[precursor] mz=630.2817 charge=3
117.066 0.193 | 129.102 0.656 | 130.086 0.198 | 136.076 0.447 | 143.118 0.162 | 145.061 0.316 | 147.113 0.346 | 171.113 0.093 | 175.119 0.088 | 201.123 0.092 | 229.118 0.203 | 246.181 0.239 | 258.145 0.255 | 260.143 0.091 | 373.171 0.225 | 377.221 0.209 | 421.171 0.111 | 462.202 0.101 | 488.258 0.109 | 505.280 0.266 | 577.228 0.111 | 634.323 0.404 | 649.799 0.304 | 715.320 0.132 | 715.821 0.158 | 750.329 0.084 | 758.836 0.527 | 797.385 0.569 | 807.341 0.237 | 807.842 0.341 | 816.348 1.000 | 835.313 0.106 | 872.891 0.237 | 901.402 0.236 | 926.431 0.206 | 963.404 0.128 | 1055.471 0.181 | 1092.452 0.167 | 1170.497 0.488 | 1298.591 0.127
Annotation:
147.113  y1 +K
246.181  y2 +V
377.221  y3 +M
505.280  y4 +Q
634.323  y5 +E
797.385  y6 +Y
926.431  y7 +E
1055.471  y8 +E
1170.497  y9 +D
1298.591  y10 +K
649.799  y10++
715.320  y11++ +M
758.836  y12++ +S
816.348  y13++ +D
872.891  y14++ +L
901.402  y15++ +G
145.061  b2 +SG
258.145  b3 +L
373.171  b4 +D
963.404  b9
1092.452  b10 +E
129.102  y1-H2O
130.086  y1-NH3
488.258  y4-NH3
750.329  y12-NH3++
807.341  y13-H2O++
807.842  y13-NH3++
117.066  a2
143.118  GL-CO internal
171.113  GL internal
201.123  LD-CO internal
229.118  LD internal
260.143  MK internal
421.171  YEQ internal
462.202  DSMK internal
136.076  imm. Y
715.821  y11++ M+1
Best hit: SGLDSMKDEEYEQMVK
Assignment confidence: almost certain
Alternative assignments: nothing close
Modified residues: none; Calculated monoisotopic mass: 1887.8230 Da; Mass error: +0.1 ppm; Protein's organism: Homo sapiens; Measured neutral mass: 1887.823 Da

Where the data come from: Material from Homo sapiens was analysed. The fragmentation method was HCD.